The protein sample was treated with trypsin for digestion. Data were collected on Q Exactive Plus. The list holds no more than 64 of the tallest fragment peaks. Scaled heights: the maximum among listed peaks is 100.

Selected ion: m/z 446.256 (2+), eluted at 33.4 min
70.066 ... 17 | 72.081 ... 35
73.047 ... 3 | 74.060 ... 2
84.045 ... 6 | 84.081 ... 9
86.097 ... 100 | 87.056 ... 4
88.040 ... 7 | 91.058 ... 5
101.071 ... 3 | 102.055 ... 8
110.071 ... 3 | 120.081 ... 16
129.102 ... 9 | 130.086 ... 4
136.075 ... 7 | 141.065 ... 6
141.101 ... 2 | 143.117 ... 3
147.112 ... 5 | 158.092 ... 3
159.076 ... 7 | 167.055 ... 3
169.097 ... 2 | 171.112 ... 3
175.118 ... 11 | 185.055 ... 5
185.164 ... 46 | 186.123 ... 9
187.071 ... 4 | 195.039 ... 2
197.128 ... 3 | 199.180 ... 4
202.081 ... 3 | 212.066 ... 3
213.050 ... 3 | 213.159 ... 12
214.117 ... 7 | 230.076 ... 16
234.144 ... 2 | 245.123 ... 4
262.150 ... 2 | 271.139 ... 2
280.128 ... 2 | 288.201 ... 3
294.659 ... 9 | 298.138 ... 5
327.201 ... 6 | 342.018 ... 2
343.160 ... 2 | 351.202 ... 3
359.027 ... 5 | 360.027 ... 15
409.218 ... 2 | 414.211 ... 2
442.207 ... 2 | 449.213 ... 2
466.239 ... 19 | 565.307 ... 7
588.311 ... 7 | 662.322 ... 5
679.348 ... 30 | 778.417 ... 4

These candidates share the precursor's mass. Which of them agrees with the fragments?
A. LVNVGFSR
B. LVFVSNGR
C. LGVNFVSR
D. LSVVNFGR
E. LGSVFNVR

Best fit: A
Match counts for b and y ions: 9 for A, 4 for B, 4 for C, 2 for D and 3 for E.

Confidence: near certain
Fragment matches: [(72.081, "imm. V"), (86.097, "imm. L/I"), (87.056, "imm. N"), (120.081, "imm. F"), (158.092, "y1-NH3"), (175.118, "y1"), (185.164, "a2"), (186.123, "internal-VN-CO"), (213.159, "b2"), (214.117, "internal-VN"), (245.123, "y2-NH3"), (262.150, "y2"), (271.139, "internal-NVG"), (327.201, "b3"), (409.218, "y3"), (449.213, "y4-NH3"), (466.239, "y4"), (565.307, "y5"), (662.322, "y6-NH3"), (679.348, "y6"), (778.417, "y7")]